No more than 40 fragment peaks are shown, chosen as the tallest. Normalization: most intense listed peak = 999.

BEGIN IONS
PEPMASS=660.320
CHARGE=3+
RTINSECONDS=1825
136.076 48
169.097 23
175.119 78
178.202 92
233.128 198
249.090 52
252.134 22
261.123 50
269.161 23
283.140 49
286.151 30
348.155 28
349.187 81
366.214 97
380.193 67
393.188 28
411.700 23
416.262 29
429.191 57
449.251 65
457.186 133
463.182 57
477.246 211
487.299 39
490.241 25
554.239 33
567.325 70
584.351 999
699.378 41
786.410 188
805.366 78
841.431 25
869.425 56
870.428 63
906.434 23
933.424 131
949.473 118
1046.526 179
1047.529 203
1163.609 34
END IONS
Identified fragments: 136.076 [imm. Y], 169.097 [internal PA], 175.119 [y1], 233.128 [internal PY-CO], 249.090 [b2], 252.134 [internal PPG], 261.123 [internal PY], 283.140 [internal PGQ], 286.151 [y2-NH3], 348.155 [internal PYS], 349.187 [internal PPPG], 380.193 [internal PPGQ], 393.188 [b4-CH4SO], 416.262 [y3], 429.191 [a4], 457.186 [b4], 463.182 [internal PYSD], 477.246 [internal PPPGQ], 487.299 [y4], 490.241 [b5-CH4SO], 554.239 [b5], 567.325 [y5-NH3], 584.351 [y5], 699.378 [y6], 786.410 [y7], 805.366 [b8], 869.425 [b9-CH4SO], 870.428 [b9-CH4SO M+1], 933.424 [b9], 949.473 [y8], 1046.526 [y9], 1047.529 [y9 M+1]
Best hit: M[Oxidation]TAHPPPGQPYSDPALQR (99%)
Calculated monoisotopic mass: 1977.9367 Da | Intensity explained: 90% | Bonds covered: 12 of 17 | Protein: Melanoma inhibitory activity protein 2 (Mia2, Q91ZV0) | Protein positions: 1199-1216 | Order taken from the database: M1-T2, A3-H4, P6-G8, L16-Q17

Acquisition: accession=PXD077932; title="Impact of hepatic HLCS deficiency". The sample was taken from Mus musculus. Conditions of this sample: run type: fraction series; material: liver; genotype: Hlcs floxed; time: 24 h fasted; tmt mix: eGFP-injected control and iCre-injected Hlcs liver knockout; fraction: 23. Protease used: trypsin. Fragmentation was carried out by HCD, with Orbitrap Fusion Lumos as the instrument.